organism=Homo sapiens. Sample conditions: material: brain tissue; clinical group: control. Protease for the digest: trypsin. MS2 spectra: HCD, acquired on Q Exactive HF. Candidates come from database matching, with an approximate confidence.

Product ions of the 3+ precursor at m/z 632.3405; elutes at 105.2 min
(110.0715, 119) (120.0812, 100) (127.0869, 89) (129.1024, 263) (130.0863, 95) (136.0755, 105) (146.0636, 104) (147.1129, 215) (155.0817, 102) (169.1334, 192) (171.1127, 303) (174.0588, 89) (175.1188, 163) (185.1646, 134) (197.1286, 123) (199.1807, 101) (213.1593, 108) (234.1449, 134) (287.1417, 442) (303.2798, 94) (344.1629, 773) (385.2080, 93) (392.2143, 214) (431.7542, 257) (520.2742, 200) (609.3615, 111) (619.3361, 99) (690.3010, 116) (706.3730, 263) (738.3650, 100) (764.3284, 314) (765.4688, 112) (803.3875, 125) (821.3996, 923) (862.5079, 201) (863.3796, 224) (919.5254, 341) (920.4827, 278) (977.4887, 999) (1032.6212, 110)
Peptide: GAPHASDQVLGPGVTYVVK, probability 90%
PTMs: none
Calculated mass: 1893.9949 Da
Precursor mass error: +2.5 ppm
Intensity explained: 24%
Backbone bonds with an ion: 6 of 18
Protein match: SHC-transforming protein 3 (SHC3, Q92529)
Precursor neutral mass: 1894.000 Da
Order not fixed by the main ion series: G1-Q8, P12-V14, T15-V18
Assigned peaks: 110.0715 [imm H], 129.1024 [y1-18], 130.0863 [y1-17], 136.0755 [imm Y], 147.1129 [y1], 431.7542 [y8^2], 609.3615 [y5], 764.3284 [b8], 862.5079 [y8], 919.5254 [y9], 1032.6212 [y10]